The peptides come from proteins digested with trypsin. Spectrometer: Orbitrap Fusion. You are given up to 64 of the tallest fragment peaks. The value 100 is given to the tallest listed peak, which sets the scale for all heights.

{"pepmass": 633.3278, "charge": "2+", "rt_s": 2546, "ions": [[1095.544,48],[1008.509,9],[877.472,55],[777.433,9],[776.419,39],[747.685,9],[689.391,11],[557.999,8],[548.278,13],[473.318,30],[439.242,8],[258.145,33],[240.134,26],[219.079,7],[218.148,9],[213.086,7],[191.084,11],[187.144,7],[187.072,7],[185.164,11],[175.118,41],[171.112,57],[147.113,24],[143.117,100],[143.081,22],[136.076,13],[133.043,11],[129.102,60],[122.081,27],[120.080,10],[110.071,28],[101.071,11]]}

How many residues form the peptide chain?
Length: 12 residues.

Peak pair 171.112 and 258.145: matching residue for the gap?
Observed 87.033, residue mass 87.032, matched to serine (S).

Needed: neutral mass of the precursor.
Applying (m/z − 1.00728) × 2 yields 1264.641 Da.

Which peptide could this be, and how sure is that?
* AVSMTSTDGLKR (confidence 0.99)

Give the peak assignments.
y(1): 175.118
y(4): 473.318
y(6): 689.391
y(7): 776.419
y(8): 877.472
y(8)^2: 439.242
y(9): 1008.509
y(10): 1095.544
y(10)^2: 548.278
b(2): 171.112
b(3): 258.145
b(3)-H2O: 240.134
a(2): 143.117
int. SM-CO: 191.084
int. SM: 219.079

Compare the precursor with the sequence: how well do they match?
Compared with the calculated m/z (633.3295), the error amounts to -2.8 ppm.

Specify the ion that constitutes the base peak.
You are looking at a(2) at m/z 143.117, which corresponds to the first 2 residues (AV), charge 1+, minus CO.

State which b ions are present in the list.
b2 and b3.